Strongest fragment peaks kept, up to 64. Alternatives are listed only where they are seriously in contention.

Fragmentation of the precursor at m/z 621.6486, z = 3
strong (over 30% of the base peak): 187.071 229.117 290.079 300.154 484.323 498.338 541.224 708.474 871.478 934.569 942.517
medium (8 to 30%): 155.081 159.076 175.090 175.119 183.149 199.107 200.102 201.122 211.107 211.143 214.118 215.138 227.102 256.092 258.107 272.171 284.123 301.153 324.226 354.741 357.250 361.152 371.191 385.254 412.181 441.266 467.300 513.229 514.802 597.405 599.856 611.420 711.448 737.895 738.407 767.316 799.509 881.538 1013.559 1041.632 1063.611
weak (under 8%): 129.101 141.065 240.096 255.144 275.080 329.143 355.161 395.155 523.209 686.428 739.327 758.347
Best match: GECVPGEQEPEPILIPR
Confidence: confident
Mods: none
Matched intensity: 46%
Bonds covered: 11 of 16
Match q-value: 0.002
From protein: Protein AMBP (AMBP, P02760)
Observed mass: 1861.924 Da
Stretches of unproven order: G1-E2, P5-Q8, P10-E11
Fragment assignments: {"y6+": 708.474, "y8+": 934.569, "y4+": 498.338, "b3+": 290.079, "b2+": 187.071, "internal PGEQE": 541.224, "y2+": 272.171, "y6++": 354.741, "internal PGEQ": 412.181, "internal PGE": 284.123, "y5+": 611.420, "y1+": 175.119, "a2+": 159.076, "y13++": 737.895, "y3+": 385.254, "internal PIL": 324.226, "y9+": 1063.611, "internal QEP": 355.161, "y2-NH3+": 255.144}

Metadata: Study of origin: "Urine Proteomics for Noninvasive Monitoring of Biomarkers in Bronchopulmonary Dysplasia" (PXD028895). Sample source (organism): Homo sapiens. Conditions of this sample: material: urine; time: within 72 hours of birth; extract: MStern Blotting tryptic digest. Protease: trypsin. These are HCD spectra acquired on Q Exactive.